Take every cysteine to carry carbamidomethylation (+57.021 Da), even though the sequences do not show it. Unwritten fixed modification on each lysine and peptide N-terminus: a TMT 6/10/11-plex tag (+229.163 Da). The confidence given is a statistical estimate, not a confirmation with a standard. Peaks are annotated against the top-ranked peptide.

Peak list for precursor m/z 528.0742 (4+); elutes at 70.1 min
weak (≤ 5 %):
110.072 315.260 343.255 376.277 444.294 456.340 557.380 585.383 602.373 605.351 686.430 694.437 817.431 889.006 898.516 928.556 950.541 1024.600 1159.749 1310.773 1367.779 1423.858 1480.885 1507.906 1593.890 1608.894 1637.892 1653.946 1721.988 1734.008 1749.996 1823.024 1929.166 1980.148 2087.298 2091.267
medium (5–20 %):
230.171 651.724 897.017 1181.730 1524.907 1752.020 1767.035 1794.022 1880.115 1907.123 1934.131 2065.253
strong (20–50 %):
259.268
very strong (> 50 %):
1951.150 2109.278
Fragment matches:
- 376.277: y1 +K
- 602.373: y3 +PE
- 1159.749: y6 +VTK
- 1310.773: y7 +E[Cation:Na]
- 1423.858: y8 +L
- 1524.907: y9 +T
- 1653.946: y10 +E
- 1767.035: y11 +I
- 343.255: b1 +I
- 456.340: b2 +I
- 585.383: b3 +E
- 686.430: b4 +T
- 950.541: b6 +LE[Cation:Na]
- 1507.906: b9 +VTK
- 1734.008: b11 +PE
- 1749.996: y11-NH3
- 315.260: a1
- 2109.278: parent
- 230.171: tag ion
Possible sequences:
1. IIETLEVTKPEK with a sodium ion in place of a proton (+21.982 Da); the site is not settled, fairly high
Protein: Uncharacterized protein YkzE (ykzE, O31659); Protein positions: 38-49; Protein's organism: Bacillus subtilis

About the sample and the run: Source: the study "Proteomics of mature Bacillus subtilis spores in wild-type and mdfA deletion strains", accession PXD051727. Species: Bacillus subtilis PY79. The sample: strain: PY79; material: mature spores; extract: high pH reversed-phase peptide fraction; fraction: 5. The proteins had been digested by trypsin. Mass spectrometer: Orbitrap Fusion.